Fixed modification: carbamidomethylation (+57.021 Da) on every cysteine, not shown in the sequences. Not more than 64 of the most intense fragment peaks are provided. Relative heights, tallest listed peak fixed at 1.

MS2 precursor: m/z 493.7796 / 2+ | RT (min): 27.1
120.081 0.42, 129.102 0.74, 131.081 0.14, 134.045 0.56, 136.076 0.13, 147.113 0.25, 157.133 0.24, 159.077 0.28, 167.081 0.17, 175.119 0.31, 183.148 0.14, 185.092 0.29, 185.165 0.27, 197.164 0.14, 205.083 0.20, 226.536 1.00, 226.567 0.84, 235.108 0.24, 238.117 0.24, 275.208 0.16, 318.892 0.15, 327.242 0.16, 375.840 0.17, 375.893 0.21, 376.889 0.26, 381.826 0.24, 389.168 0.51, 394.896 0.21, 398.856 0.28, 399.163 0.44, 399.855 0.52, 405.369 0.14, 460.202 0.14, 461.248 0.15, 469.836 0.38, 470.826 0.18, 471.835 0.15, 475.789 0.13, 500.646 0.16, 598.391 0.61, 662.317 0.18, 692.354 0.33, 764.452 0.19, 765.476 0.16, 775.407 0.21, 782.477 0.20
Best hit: KVVISAPSAD
Est. probability: 99%
Modified residues: none
Monoisotopic mass: 985.5444 Da
Precursor error: +0.2 ppm
Intensity explained: 18%
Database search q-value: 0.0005
Protein: Glyceraldehyde-3-phosphate dehydrogenase (FOMPIDRAFT_1024445, S8FB90)
Location: 117-126
Specificity: one end was not made by the enzyme
Assignments:
134.05	y1
205.08	y2
327.24	b3
389.17	y4
460.20	y5
598.39	b6
782.48	b8

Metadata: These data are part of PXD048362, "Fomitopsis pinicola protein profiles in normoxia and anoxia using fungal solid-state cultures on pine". The sample under study is from Fomitopsis pinicola. Proteolysis: trypsin. Instrument for these spectra: Orbitrap Exploris 480.